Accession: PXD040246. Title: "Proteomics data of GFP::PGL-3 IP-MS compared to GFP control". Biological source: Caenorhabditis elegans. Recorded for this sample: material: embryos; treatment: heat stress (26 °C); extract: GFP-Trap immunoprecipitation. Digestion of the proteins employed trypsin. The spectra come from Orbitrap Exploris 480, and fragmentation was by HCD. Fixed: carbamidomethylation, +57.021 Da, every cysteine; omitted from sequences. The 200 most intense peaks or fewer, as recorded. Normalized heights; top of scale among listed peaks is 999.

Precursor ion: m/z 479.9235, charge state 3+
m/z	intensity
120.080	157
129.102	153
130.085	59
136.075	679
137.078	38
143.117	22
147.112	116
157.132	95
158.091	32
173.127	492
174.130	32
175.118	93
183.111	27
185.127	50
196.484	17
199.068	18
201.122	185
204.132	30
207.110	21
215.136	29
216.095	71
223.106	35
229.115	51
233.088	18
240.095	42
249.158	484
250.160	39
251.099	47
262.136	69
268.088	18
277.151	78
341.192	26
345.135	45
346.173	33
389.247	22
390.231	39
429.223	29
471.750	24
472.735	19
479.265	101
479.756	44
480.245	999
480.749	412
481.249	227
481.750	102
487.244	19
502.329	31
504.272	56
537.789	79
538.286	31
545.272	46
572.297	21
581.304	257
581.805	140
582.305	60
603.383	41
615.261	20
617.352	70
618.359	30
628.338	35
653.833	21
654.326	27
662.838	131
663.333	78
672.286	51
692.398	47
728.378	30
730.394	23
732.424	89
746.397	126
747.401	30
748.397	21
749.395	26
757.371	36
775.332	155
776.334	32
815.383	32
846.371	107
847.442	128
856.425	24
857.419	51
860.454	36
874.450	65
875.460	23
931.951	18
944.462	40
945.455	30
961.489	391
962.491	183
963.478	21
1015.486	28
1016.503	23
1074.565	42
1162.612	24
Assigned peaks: 147.112 y1, 262.136 y2, 390.231 y3, 504.272 y4, 617.352 y5, 746.397 y6, 874.450 y7, 961.489 y8, 1074.565 y9, 537.789 y9++, 581.304 y10++, 662.838 y11++, 277.151 b2, 129.102 y1-H2O, 130.085 y1-NH3, 487.244 y4-NH3, 728.378 y6-H2O, 857.419 y7-NH3, 429.223 y7-NH3++, 944.462 y8-NH3, 472.735 y8-NH3++, 572.297 y10-H2O++, 653.833 y11-H2O++, 654.326 y11-NH3++, 346.173 b3-H2O, 249.158 a2, 173.127 internal SI-CO, 183.111 internal SI-H2O, 201.122 internal SI, 216.095 internal SQ, 223.106 internal YS-CO, 233.088 internal YS-H2O, 251.099 internal YS, 345.135 internal SQE, 136.075 imm Y, 137.078 imm Y isotope, 174.130 internal SI-CO isotope, 250.160 a2 isotope, 538.286 y9++ isotope, 581.805 y10++ isotope, 582.305 y10++ 2nd isotope, 618.359 y5 isotope, 663.333 y11++ isotope, 747.401 y6 isotope, 875.460 y7 isotope, 962.491 y8 isotope
Best match: LYSISQELNKDK (confident)
Modifications: none
Calculated monoisotopic mass: 1436.7511 Da
Mass error: -1.7 ppm
Explained intensity: 56%
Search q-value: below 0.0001
Precursor neutral mass: 1436.749 Da
Residues whose order the peaks leave open: none